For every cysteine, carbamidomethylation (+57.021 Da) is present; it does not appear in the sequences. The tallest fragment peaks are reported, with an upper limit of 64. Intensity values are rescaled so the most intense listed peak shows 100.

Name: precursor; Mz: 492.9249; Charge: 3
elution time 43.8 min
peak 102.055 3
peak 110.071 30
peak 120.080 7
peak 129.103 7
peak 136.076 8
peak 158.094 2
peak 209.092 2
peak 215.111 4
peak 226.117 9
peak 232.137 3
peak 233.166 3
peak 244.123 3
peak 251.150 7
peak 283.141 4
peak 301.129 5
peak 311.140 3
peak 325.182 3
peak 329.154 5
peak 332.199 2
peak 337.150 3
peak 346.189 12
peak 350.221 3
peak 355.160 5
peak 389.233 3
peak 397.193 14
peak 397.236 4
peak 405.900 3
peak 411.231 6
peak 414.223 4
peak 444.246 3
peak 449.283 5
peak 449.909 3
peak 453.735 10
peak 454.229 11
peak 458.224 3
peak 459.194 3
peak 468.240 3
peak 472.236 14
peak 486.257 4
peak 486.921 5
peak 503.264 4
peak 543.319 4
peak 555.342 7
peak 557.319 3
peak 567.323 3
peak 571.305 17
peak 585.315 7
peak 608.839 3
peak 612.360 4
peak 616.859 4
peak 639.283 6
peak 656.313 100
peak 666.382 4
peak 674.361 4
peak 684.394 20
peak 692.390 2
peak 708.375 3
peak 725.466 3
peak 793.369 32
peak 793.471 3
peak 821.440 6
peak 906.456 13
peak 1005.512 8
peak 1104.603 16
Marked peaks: y2 = 232.137; y3 = 346.189; y5 = 656.313; y6 = 793.369; y6^2 = 397.193; y7 = 906.456; y7^2 = 453.735; y8 = 1005.512; y8^2 = 503.264; y9 = 1104.603; y10^2 = 616.859; y11^2 = 674.361; y11^3 = 449.909; b4 = 472.236; b5 = 571.305; b6 = 684.394; b7 = 821.440; b7^2 = 411.231; y1-17 = 158.094; y2-17 = 215.111; y3-17 = 329.154; y5-17 = 639.283; b3-18 = 355.160; b4-18 = 454.229; b6-18 = 666.382; a1 = 102.055; a4 = 444.246; precursor-18^3 = 486.921; int LH = 251.150; int HY = 301.129; int YF = 311.140; int VVLH = 449.283; H immonium = 110.071; F immonium = 120.080; Y immonium = 136.076
Putative IDs:
- (ac)-SDKVVLHYFNGR (secure)
Modifications: acetylation on the N-terminus | Precursor error: +0.5 ppm | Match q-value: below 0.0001 | Observed mass: 1475.753 Da | Order not shown by the fragments: Y8-F9, G11-R12

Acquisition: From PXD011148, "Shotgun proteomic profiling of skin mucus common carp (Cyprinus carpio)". The biological source of the sample is Cyprinus carpio. Mucus solubilized in urea/thiourea/CHAPS lysis buffer, sonicated; 1D SDS-PAGE, silver staining, in-gel trypsin digestion; nano-LC on a 25 cm PepMap C18 column, TripleTOF 5600+ with IDA library runs and SWATH quantification. Digestion: trypsin. The instrument was TripleTOF 5600.